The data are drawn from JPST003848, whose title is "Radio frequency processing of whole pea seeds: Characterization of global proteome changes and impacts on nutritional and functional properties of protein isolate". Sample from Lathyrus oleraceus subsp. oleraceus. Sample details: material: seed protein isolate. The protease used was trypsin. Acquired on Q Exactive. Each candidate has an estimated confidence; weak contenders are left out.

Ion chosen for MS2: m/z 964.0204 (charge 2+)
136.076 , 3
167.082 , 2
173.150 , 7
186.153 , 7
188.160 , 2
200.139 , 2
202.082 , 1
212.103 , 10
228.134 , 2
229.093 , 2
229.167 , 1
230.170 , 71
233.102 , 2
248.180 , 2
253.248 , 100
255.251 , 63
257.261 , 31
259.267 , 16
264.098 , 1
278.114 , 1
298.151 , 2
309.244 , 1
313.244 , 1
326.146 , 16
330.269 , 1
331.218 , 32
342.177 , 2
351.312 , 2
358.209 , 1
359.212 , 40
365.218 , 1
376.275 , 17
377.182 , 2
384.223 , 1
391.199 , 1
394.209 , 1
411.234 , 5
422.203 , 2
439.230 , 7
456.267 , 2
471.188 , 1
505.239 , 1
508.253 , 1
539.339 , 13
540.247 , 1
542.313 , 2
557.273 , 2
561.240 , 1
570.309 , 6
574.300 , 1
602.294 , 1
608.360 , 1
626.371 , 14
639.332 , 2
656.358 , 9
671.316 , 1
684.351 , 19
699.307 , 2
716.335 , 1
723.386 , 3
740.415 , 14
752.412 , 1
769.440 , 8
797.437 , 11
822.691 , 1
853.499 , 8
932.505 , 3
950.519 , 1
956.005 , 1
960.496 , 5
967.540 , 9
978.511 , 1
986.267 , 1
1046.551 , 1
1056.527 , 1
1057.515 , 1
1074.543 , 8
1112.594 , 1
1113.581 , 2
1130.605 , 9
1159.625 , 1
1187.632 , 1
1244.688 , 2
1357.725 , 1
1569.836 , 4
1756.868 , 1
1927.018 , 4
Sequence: (tmt)-EPNNLYNLNSYK(tmt) (99%)
Mods: a TMT 6/10/11-plex tag on the N-terminus and a TMT 6/10/11-plex tag on K12 | Calculated monoisotopic mass: 1926.0253 Da | Precursor mass error: +0.5 ppm | Protein match: 60S ribosomal protein L28-2 (KIW84_058102, A0A9D5ANL3) | Species: Pisum sativum | Precursor neutral mass: 1926.026 Da
Assignments: imm. Y 136.076, intact tag 230.170, int. PNN 326.146, a1 331.218, int. NNL 342.177, b1 359.212, y1 376.275, int. NLY 391.199, int. PNNL 439.230, b2 456.267, int. NNLY 505.239, y2 539.339, a3 542.313, b3 570.309, int. PNNLY 602.294, y3-H2O 608.360, y3 626.371, a4 656.358, b4 684.351, int. PNNLYN 716.335, y4-NH3 723.386, y4 740.415, a5 769.440, b5 797.437, y5 853.499, a6 932.505, y6-NH3 950.519, b6 960.496, y6 967.540, a7 1046.551, b7-H2O 1056.527, b7-NH3 1057.515, b7 1074.543, y7-H2O 1112.594, y7-NH3 1113.581, y7 1130.605, a8 1159.625, b8 1187.632, y9 1357.725